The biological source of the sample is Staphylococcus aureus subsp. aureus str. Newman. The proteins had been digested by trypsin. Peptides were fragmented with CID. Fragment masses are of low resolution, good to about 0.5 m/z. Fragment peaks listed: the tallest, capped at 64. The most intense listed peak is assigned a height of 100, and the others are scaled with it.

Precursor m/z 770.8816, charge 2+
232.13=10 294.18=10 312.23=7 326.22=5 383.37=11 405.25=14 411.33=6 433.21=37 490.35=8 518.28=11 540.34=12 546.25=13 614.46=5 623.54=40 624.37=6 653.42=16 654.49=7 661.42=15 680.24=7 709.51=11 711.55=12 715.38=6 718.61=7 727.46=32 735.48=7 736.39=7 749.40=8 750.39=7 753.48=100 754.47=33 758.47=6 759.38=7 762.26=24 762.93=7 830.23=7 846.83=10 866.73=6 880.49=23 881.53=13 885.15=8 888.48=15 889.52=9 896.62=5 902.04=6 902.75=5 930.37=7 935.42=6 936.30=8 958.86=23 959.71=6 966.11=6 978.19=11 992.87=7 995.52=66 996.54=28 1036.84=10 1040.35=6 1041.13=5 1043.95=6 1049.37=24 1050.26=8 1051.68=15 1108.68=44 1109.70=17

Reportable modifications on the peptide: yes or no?
Yes, modified as follows: cyclisation to pyroglutamate on the N-terminus.

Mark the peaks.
{"490.35": "y3", "653.42": "y4", "880.49": "y6", "995.52": "y7", "1108.68": "y8", "623.54": "y9++", "715.38": "y11++", "433.21": "b4", "546.25": "b5", "661.42": "b6", "888.48": "b8", "1051.68": "b9", "749.40": "y5-NH3", "758.47": "b7-NH3", "405.25": "a4", "518.28": "a5", "762.26": "prec-H2O++", "654.49": "y4 isotope", "881.53": "y6 isotope", "889.52": "b8 isotope", "996.54": "y7 isotope", "1109.70": "y8 isotope"}

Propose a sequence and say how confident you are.
(-17.03)-QAIHIDNIYWER [0.99]

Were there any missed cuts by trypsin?
No, none.

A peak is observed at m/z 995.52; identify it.
Ion y7 is the peak at m/z 995.52: the last 7 residues (DNIYWER), charge 1+.